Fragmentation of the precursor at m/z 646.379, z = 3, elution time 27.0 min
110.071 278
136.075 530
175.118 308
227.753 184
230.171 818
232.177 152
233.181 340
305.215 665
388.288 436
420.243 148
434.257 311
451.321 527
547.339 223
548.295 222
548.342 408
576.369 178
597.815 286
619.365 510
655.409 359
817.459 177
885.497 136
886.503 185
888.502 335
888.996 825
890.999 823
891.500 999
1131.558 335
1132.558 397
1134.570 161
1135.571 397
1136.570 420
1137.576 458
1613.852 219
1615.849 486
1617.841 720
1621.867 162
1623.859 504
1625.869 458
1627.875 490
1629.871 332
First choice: [TMTpro]-GK[TMTpro]EETEGFK[TMTpro] 0.90
Modified residues: a TMTpro tag on the N-terminus, a TMTpro tag on K2 and a TMTpro tag on K9
Monoisotopic mass: 1936.1087 Da
Bonds covered: 3 of 8
Organism: Homo sapiens
Precursor neutral mass: 1936.115 Da
Stretches of unproven order: G1-E4, T5-E6, G7-F8
Labelled peaks: {"305.215": "tag ion", "451.321": "y1", "655.409": "y3", "885.497": "y5"}

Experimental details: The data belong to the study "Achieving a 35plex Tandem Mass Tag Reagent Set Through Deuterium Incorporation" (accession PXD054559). Sample organism: Homo sapiens. Conditions of this sample: material: cells. The proteins underwent trypsin digestion. MS/MS fragmentation: HCD.